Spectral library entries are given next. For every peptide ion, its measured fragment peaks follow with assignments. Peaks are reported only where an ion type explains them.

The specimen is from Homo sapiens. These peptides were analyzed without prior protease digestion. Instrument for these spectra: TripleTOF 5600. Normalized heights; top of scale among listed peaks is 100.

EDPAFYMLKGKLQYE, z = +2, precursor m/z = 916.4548
148.059	43	y1
311.127	98	y2
324.119	51	b3-H2O
395.163	65	b4-H2O
413.160	67	b4
794.430	86	y13++
865.483	64	y7
978.556	39	y8
1272.664	100	y10
Certainty: 99%